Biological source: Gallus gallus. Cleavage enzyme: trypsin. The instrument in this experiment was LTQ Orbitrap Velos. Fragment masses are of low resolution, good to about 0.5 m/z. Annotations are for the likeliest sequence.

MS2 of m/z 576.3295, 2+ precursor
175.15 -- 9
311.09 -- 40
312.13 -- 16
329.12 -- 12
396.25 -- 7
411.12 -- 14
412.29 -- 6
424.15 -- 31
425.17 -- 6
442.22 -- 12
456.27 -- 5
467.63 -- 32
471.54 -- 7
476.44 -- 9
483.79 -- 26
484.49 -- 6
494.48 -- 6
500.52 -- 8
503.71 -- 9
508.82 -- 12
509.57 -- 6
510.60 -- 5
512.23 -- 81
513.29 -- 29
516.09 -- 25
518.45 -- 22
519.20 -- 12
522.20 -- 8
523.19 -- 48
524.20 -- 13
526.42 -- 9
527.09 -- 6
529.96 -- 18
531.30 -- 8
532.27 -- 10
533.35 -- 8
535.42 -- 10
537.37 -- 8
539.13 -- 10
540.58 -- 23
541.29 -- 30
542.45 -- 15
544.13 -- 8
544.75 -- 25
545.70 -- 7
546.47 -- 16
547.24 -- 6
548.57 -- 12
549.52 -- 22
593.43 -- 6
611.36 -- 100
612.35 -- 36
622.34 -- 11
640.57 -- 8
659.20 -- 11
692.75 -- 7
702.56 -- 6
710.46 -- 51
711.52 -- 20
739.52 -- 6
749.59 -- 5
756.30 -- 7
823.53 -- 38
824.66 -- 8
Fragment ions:
mz,ion
175.15,y1
411.12,y3
512.23,y4
611.36,y5
710.46,y6
823.53,y7
476.44,y8 2+
329.12,b3
442.22,b4
541.29,b5
593.43,y5-H2O
311.09,b3-H2O
424.15,b4-H2O
523.19,b5-H2O
622.34,b6-H2O
312.13,y2 or b3-NH3
513.29,y4 isotope
524.20,b5-H2O isotope
542.45,b5 isotope
612.35,y5 isotope
711.52,y6 isotope
824.66,y7 isotope
Candidates:
1. EAQLVVTVHR	0.99
Modified residues: none
Mass error: -1.2 ppm
Intensity explained: 57%
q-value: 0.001
Source protein: Zona pellucida sperm-binding protein 3 (ZP3, P79762)
Protein positions: 60-69
Species: Gallus gallus
Precursor neutral mass: 1150.644 Da
Termini: one end was not made by the enzyme
Order taken from the database: E1-A2, V8-H9